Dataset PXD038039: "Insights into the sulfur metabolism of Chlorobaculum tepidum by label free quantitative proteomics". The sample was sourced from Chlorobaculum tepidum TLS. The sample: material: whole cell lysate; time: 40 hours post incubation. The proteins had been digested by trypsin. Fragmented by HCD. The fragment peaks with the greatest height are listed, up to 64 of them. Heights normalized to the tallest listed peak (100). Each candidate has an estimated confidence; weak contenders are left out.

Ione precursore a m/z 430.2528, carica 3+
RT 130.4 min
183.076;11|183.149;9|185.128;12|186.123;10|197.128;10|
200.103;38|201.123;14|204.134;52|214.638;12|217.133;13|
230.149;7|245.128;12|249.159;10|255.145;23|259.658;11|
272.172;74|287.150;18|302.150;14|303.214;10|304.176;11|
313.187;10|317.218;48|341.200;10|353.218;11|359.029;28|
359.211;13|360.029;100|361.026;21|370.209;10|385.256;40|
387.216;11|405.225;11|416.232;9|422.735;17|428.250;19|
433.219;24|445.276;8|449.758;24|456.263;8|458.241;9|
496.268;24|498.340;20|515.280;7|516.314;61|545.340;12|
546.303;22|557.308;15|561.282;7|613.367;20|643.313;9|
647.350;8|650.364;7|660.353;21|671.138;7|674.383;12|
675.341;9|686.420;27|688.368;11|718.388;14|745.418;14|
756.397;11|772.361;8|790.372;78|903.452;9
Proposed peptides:
1) MKVPFGIAQIGK: confident
Calculated monoisotopic mass: 1287.7373 Da
Precursor mass error: -0.6 ppm
Share of listed intensity explained: 25%
Bond coverage: 8 of 11
Protein: Glycine--tRNA ligase (glyQS, Q8KAB1)
Residues: 201-212
Organism: Chlorobaculum tepidum
Precursor neutral mass: 1287.737 Da
Marked peaks:
183.076;11 [?]|183.149;9 [?]|185.128;12 [?]|186.123;10 [y2-18]|197.128;10 [?]|
200.103;38 [?]|201.123;14 [?]|204.134;52 [y2]|214.638;12 [?]|217.133;13 [?]|
230.149;7 [?]|245.128;12 [?]|249.159;10 [?]|255.145;23 [?]|259.658;11 [?]|
272.172;74 [?]|287.150;18 [?]|302.150;14 [internal PFG]|303.214;10 [?]|304.176;11 [?]|
313.187;10 [internal IAQ]|317.218;48 [y3]|341.200;10 [b3-18]|353.218;11 [?]|359.029;28 [?]|
359.211;13 [b3]|360.029;100 [?]|361.026;21 [?]|370.209;10 [internal GIAQ]|385.256;40 [?]|
387.216;11 [?]|405.225;11 [?]|416.232;9 [?]|422.735;17 [?]|428.250;19 [y4-17]|
433.219;24 [?]|445.276;8 [y4]|449.758;24 [?]|456.263;8 [b4]|458.241;9 [?]|
496.268;24 [?]|498.340;20 [?]|515.280;7 [?]|516.314;61 [y5]|545.340;12 [?]|
546.303;22 [?]|557.308;15 [?]|561.282;7 [?]|613.367;20 [?]|643.313;9 [?]|
647.350;8 [?]|650.364;7 [?]|660.353;21 [b6]|671.138;7 [?]|674.383;12 [?]|
675.341;9 [?]|686.420;27 [y7]|688.368;11 [?]|718.388;14 [?]|745.418;14 [?]|
756.397;11 [?]|772.361;8 [?]|790.372;78 [?]|903.452;9 [?]
Probably mixed in: FRELEDILPR (3+), giving y2 272.172, b2 304.176, y3 385.256, b3 433.219, y4 498.340, b4 546.303, y5 613.367, b5 675.341, b6 790.372, b7 903.452